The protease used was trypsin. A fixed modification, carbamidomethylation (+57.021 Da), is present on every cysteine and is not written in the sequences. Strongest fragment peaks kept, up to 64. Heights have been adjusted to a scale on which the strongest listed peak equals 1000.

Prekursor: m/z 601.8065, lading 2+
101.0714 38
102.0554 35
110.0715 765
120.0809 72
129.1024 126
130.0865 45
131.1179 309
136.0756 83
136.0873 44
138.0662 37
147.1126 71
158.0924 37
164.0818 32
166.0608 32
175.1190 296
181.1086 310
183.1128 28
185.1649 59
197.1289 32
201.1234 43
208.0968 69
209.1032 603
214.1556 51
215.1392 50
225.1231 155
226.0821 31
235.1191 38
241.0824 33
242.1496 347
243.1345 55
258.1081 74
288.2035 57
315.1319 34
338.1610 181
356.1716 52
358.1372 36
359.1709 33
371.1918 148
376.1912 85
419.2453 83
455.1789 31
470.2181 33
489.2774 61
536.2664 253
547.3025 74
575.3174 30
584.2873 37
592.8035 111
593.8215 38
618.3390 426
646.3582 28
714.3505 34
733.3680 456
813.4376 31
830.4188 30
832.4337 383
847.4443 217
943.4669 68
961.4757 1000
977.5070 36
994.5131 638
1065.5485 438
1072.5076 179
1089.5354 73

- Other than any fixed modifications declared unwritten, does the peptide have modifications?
  No, none to report.

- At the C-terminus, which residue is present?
  Arginine (R)

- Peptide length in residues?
  The peptide is 10 residues long.

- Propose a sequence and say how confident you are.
  1. HAFNMLISNR: almost certain

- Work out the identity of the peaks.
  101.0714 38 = none
102.0554 35 = none
110.0715 765 = imm H
120.0809 72 = imm F
129.1024 126 = none
130.0865 45 = none
131.1179 309 = none
136.0756 83 = none
136.0873 44 = none
138.0662 37 = none
147.1126 71 = none
158.0924 37 = y1-NH3
164.0818 32 = none
166.0608 32 = none
175.1190 296 = y1
181.1086 310 = a2
183.1128 28 = internal-IS-H2O
185.1649 59 = none
197.1289 32 = none
201.1234 43 = internal-IS
208.0968 69 = none
209.1032 603 = b2
214.1556 51 = none
215.1392 50 = none
225.1231 155 = none
226.0821 31 = none
235.1191 38 = none
241.0824 33 = none
242.1496 347 = none
243.1345 55 = none
258.1081 74 = none
288.2035 57 = none
315.1319 34 = none
338.1610 181 = b3-H2O
356.1716 52 = b3
358.1372 36 = none
359.1709 33 = y3-NH3
371.1918 148 = none
376.1912 85 = y3
419.2453 83 = none
455.1789 31 = none
470.2181 33 = b4
489.2774 61 = y4
536.2664 253 = none
547.3025 74 = none
575.3174 30 = none
584.2873 37 = none
592.8035 111 = precursor-H2O++
593.8215 38 = none
618.3390 426 = none
646.3582 28 = none
714.3505 34 = none
733.3680 456 = none
813.4376 31 = none
830.4188 30 = y7-NH3
832.4337 383 = none
847.4443 217 = y7
943.4669 68 = none
961.4757 1000 = none
977.5070 36 = none
994.5131 638 = y8
1065.5485 438 = y9
1072.5076 179 = none
1089.5354 73 = none

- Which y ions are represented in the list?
  y1, y3, y4, y7, y8 and y9.